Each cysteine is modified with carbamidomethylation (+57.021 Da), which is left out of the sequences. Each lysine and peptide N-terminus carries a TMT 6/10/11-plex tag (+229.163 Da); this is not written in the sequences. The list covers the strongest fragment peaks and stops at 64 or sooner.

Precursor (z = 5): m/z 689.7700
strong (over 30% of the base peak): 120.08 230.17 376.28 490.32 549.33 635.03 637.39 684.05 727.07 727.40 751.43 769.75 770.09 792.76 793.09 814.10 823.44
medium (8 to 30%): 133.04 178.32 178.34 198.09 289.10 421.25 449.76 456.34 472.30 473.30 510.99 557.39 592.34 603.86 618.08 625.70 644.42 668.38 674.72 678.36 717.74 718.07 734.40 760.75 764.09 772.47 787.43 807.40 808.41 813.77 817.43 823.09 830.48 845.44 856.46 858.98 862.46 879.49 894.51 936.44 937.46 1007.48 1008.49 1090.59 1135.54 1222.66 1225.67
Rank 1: LGKADETKDEQFEQCVQNFNK (near certain, 99%)
Modifications: only the fixed ones
Precursor error: -0.9 ppm
Explained intensity: 55%
Bond coverage: 14 of 20
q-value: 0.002
Protein match: Myc box-dependent-interacting protein 1 (BIN1, O00499)
Species: Homo sapiens
Residues the ladder does not order: L1-D5, E6-K8
Peaks accounted for:
imm F	120.08
imm C(cam)	133.04
intact tag	230.17
int(QC)	289.10
y1	376.28
b5 2+	472.30
y2	490.32
b8 3+	510.99
b9 3+	549.33
b10 3+	592.34
b11 3+	635.03
y3	637.39
b12 3+	684.05
b13 3+	727.07
b13 3+ iso1	727.40
y4-NH3	734.40
y4	751.43
b14 3+	769.75
b14 3+ iso1	770.09
b15 3+	823.09
y5-NH3	862.46
y5	879.49
Likely co-fragmented peptide: LLTSQCGAAEEEFVQR, 3+, precursor 689.68. Ions: b2 456.34, b3 557.39, b4 644.42, b5 772.47, y6 807.40, y7 936.44, y8 1007.48, y10 1135.54

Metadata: Source organism: Homo sapiens. Peptides were generated by digestion with trypsin. Fragment spectra were generated by HCD and measured on Orbitrap Fusion Lumos.